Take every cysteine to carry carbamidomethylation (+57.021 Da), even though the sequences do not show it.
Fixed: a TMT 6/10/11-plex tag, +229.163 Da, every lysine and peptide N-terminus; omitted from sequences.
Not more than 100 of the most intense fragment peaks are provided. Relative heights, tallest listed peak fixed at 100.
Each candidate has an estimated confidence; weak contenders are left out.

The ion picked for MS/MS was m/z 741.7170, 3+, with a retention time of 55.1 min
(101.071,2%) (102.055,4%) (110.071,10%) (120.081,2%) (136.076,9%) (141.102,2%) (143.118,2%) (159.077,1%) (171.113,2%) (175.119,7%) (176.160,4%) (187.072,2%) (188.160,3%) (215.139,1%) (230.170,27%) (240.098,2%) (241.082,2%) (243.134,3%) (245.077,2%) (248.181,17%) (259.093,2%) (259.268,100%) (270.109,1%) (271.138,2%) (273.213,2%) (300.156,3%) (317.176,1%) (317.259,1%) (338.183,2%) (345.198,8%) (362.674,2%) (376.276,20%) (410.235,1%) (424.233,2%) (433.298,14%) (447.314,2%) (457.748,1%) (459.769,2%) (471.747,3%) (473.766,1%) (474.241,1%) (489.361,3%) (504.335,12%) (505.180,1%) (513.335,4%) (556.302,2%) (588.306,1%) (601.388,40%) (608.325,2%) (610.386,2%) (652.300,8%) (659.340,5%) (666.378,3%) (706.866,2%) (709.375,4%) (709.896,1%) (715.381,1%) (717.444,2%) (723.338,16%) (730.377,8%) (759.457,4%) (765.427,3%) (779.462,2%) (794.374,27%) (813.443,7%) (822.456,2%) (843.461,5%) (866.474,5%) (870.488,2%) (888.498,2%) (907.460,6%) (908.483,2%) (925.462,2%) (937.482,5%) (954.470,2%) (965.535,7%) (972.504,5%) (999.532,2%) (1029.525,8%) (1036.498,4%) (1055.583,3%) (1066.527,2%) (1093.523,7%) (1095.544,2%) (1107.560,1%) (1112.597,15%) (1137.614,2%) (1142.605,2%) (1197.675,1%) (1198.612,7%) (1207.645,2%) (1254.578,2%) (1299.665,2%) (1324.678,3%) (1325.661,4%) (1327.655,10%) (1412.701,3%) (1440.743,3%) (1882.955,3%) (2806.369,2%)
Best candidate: M[+15.9949]M[+15.9949]QAALEGLEEGTPAGK 99%
Chemical formula: C88[13C]8H161N21[15N]2O32S2
Monoisotopic mass: 2222.1329 Da
Precursor mass error: -1.7 ppm
Intensity explained: 42%
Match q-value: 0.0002
Source protein: Orotidine 5'-phosphate decarboxylase (pyrF, P25971)
Species: Bacillus subtilis
Measured neutral mass: 2222.129 Da
Fragment assignments: {"376.276": "y1", "433.298": "y2", "504.335": "y3", "601.388": "y4", "759.457": "y6", "888.498": "y7", "652.300": "b3", "723.338": "b4", "794.374": "b5", "907.460": "b6", "1036.498": "b7", "1093.523": "b8", "870.488": "y7-18", "999.532": "y8-18", "1299.665": "y11-17", "588.306": "b3-64", "659.340": "b4-64", "730.377": "b5-64", "843.461": "b6-64", "972.504": "b7-64", "1029.525": "b8-64", "1142.605": "b9-64", "271.138": "int QAA", "300.156": "int LEG", "101.071": "imm. Q", "102.055": "imm. E", "230.170": "whole tag"}

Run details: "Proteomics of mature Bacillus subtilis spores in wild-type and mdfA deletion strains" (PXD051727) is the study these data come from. Biological source: Bacillus subtilis PY79. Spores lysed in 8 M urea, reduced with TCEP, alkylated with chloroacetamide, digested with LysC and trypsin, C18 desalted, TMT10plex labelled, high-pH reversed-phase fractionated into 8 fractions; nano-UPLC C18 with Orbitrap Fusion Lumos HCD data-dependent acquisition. Conditions of this sample: strain: PY79; material: mature spores; extract: high pH reversed-phase peptide fraction; fraction: 2. Digestion of the proteins employed trypsin.